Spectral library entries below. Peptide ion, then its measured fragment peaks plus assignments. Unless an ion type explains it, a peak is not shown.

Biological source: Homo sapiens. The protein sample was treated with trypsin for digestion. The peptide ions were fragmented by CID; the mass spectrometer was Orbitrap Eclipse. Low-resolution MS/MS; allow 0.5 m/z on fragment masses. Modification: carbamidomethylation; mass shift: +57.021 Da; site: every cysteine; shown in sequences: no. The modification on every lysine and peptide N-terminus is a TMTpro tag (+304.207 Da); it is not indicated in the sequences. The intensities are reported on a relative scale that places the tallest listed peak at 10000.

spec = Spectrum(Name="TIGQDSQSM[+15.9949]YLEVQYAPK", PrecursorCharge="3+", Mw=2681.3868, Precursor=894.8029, mz=[1773.8, 1772.8, 1674.8, 1673.8, 1545.7, 1544.7, 1432.6, 1431.6, 1268.6, 1068.2, 1032.7, 951.1, 910.5, 837.3, 783.4, 782.5, 716.5, 704.4, 620.4, 619.4, 549.4, 548.4, 519.4, 451.3, 406.3], intensity=[256, 368, 243, 302, 195, 300, 182, 308, 204, 10000, 9355, 601, 282, 1285, 326, 1935, 552, 195, 824, 2246, 1631, 7861, 309, 471, 199], label=["b13 isotope", "b13", "b12 isotope", "b12", "b11 isotope", "b11", "b10 isotope", "b10", "b9", "b16++", "b15++", "b14++", "y5", "b12++", "y4 isotope", "y4", "b10++", "b4", "y3 isotope", "y3", "y2 isotope", "y2", "b2", "y1", "b1"])
Posterior probability: 99%

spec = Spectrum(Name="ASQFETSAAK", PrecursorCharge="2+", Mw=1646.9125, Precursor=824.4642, mz=[1273.7, 1272.7, 1198.6, 1197.6, 1185.6, 1126.6, 1108.5, 1058.6, 1057.6, 1055.5, 968.5, 910.5, 868.5, 867.5, 815.4, 781.5, 738.4, 680.4, 593.4, 591.4, 576.4, 522.4, 463.3, 451.3, 376.2], intensity=[1812, 9215, 2894, 10000, 2091, 6893, 3369, 2001, 6177, 3497, 5968, 5511, 1949, 9302, 6087, 9892, 4701, 6195, 5414, 4597, 3195, 7466, 2316, 9064, 4456], label=["y9 isotope", "y9", "b9 isotope", "b9", "y8", "b8", "b8-H2O", "y7 isotope", "y7", "b7", "b6", "y6", "b5 isotope", "b5", "prec-H2O++", "y5", "b4", "y4", "y3", "b3", "y3-NH3", "y2", "b2", "y1", "b1"])
Posterior probability: 99%

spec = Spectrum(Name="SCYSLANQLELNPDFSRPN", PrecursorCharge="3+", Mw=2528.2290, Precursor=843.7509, mz=[1583.8, 1229.6, 1228.6, 1189.5, 1188.5, 1150.8, 1100.5, 1059.5, 1029.2, 987.5, 986.5, 947.5, 946.5, 915.4, 833.4, 832.4, 814.3, 792.5, 784.3, 735.9, 671.5, 651.4, 620.3, 614.9, 473.3, 386.2], intensity=[291, 316, 485, 294, 608, 10000, 411, 982, 690, 433, 814, 1017, 2473, 618, 1081, 2651, 351, 2494, 574, 4478, 3442, 390, 365, 1588, 549, 272], label=["b11", "b8 isotope", "b8", "y10 isotope", "y10", "b17++", "b7", "y9", "b15++", "b6 isotope", "b6", "y8 isotope", "y8", "b5", "y7 isotope", "y7", "y7-H2O", "b11++", "b4-H2O", "b10++", "b9++", "y11++", "y5", "b8++", "y4", "y3"])
Posterior probability: 99%